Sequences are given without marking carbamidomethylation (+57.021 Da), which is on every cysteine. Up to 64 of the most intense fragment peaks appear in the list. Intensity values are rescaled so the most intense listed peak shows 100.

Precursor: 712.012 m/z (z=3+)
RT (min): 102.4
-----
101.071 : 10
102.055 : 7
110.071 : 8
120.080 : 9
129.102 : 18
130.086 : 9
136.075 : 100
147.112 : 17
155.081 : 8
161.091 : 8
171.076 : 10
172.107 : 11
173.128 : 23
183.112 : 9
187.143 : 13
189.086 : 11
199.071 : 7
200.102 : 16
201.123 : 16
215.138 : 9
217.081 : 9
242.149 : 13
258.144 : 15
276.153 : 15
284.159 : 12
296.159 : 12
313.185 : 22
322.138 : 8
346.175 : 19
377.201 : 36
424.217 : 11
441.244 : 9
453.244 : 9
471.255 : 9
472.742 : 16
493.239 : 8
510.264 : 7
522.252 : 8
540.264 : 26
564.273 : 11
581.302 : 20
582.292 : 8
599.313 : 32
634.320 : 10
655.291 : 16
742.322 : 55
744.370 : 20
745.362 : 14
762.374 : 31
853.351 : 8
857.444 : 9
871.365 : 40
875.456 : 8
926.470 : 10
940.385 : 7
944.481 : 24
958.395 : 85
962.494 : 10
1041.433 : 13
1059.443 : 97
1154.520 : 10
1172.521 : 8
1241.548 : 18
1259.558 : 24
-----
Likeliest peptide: QALQSAYLSLTSESDYTEK
How sure: almost certain, 99%
Molecular formula: C92H144N22O36
Monoisotopic mass: 2133.0114 Da
Share of listed intensity explained: 87%
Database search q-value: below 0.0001
Neutral mass: 2133.014 Da
Assignments: 101.071 (a1); 102.055 (imm(E)); 129.102 (y1-H2O); 130.086 (y1-NH3); 136.075 (imm(Y)); 147.112 (y1); 161.091 (internal-TS-CO); 171.076 (internal-TS-H2O); 172.107 (a2); 173.128 (internal-LS-CO); 183.112 (internal-LS-H2O); 187.143 (internal-LT-CO); 189.086 (internal-TS); 199.071 (internal-SE-H2O); 200.102 (b2); 201.123 (internal-LS); 215.138 (internal-LT); 217.081 (internal-SE); 242.149 (internal-LQ); 258.144 (y2-H2O); 276.153 (y2); 296.159 (b3-NH3); 313.185 (b3); 322.138 (internal-SAY); 377.201 (y3); 424.217 (b4-NH3); 441.244 (b4); 510.264 (b5-H2O); 522.252 (y4-H2O); 540.264 (y4); 581.302 (b6-H2O); 599.313 (b6); 655.291 (y5); 742.322 (y6); 744.370 (b7-H2O); 762.374 (b7); 853.351 (y7-H2O); 857.444 (b8-H2O); 871.365 (y7); 875.456 (b8); 940.385 (y8-H2O); 944.481 (b9-H2O); 958.395 (y8); 962.494 (b9); 1041.433 (y9-H2O); 1059.443 (y9); 1154.520 (y10-H2O); 1172.521 (y10); 1241.548 (y11-H2O); 1259.558 (y11)

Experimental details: Experimental condition: organism: Arabidopsis thaliana; strain: Col-0; material: purified chloroplasts from rosette leaves; time: about 9 weeks after sowing; medium: potting mix, short day (10 h light); extract: PreOmics iST lysis, S-trap tryptic digest. Protein digestion was performed with trypsin. These are HCD spectra acquired on Q Exactive HF.